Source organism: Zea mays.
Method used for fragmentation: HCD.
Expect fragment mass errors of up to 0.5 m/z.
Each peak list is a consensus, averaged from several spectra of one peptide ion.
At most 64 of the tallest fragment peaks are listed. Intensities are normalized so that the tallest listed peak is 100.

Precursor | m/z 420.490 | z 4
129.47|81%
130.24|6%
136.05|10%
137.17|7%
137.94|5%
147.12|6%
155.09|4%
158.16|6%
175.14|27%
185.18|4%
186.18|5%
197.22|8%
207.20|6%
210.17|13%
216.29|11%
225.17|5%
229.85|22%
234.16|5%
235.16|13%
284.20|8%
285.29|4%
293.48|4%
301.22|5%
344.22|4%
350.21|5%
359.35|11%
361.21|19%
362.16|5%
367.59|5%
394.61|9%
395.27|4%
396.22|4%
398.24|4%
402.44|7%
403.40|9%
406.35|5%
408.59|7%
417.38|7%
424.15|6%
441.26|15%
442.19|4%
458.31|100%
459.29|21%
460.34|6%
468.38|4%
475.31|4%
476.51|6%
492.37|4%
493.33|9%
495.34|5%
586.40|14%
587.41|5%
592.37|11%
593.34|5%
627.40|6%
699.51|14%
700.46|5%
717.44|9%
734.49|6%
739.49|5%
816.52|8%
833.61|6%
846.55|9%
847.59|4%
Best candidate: KLPHGSNVFLKPGER
Reliability: 99%
Modifications: none
Formula: C76H123N23O20
Calculated mass: 1677.9315 Da
Intensity explained: 46%
Assignments: 458.31 = y4 | 175.14 = y1 | 229.85 = y4++ or b4-H2O++ | 361.21 = y3 | 441.26 = y4-NH3 | 699.51 = y6 | 586.40 = y5 | 592.37 = a6 | 717.44 = b7-NH3 | 846.55 = y7 | 816.52 = b8-NH3 | 417.38 = b8++ | 158.16 = y1-NH3 | 833.61 = b8 | 734.49 = b7 | 587.41 = y5 isotope | 700.46 = y6 isotope | 362.16 = y3 isotope | 225.17 = b2-NH3 | 847.59 = y7 isotope | 344.22 = y3-NH3 | 442.19 = y4-NH3 isotope